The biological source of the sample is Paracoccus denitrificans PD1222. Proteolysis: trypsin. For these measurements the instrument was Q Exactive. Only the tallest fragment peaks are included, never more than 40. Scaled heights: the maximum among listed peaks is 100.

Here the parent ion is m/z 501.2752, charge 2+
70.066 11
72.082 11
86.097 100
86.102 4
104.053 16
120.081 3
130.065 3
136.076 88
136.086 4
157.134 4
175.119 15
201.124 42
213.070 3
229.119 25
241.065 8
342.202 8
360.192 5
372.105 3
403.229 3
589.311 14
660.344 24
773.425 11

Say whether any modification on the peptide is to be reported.
No reportable modification.

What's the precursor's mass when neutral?
In daltons, 1000.536, from (m/z − 1.00728) × 2.

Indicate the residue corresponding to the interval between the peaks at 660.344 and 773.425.
The peaks are 113.081 apart, matching leucine or isoleucine (L/I) with residue mass 113.084.

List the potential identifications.
DLLAWLDR
Confidence in the match: very high

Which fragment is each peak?
ion	m/z
immonium L/I	86.097
y(1)+	175.119
a(2)+	201.124
b(2)+	229.119
b(3)+	342.202
y(3)+	403.229
y(4)+	589.311
y(5)+	660.344
y(6)+	773.425

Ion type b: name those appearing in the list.
b2 and b3.

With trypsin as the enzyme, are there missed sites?
No.

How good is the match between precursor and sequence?
That is an error of +1.7 ppm, since the calculated m/z is 501.2744.